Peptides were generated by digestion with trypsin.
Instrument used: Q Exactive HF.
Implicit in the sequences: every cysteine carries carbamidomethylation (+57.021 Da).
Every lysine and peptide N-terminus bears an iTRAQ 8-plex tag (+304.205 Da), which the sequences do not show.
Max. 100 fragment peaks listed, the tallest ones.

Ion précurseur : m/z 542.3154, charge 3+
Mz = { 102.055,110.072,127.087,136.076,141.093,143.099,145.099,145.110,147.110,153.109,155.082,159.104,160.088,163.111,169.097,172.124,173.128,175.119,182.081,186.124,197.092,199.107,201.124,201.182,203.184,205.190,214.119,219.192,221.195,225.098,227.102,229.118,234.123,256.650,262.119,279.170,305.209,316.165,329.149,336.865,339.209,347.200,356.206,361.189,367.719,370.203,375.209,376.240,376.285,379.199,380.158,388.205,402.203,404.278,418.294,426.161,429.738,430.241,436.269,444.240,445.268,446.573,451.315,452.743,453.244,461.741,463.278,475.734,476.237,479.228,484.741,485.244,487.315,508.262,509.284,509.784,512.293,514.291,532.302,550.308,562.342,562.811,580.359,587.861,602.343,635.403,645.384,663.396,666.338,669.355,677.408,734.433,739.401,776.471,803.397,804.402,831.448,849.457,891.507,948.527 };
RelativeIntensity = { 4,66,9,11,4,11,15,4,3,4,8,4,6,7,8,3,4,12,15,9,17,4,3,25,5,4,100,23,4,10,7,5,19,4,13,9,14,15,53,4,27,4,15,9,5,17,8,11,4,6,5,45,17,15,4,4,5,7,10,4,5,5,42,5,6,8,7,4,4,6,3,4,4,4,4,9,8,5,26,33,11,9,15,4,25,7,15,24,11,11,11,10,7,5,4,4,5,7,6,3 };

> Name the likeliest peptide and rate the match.
ASSILDGPEK
Estimated confidence: 99%
Alternatives: nothing close

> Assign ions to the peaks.
ion	m/z
y1	451.315
y2	580.359
y3	677.408
y3^2	339.209
y4	734.433
y4^2	367.719
y5	849.457
b2	463.278
b3	550.308
b4	663.396
b5	776.471
b6	891.507
b7	948.527
y2-18	562.342
y5-18	831.448
b2-18	445.268
b3-18	532.302
b4-18	645.384
a4	635.403
Imm-E	102.055
tag ion	305.209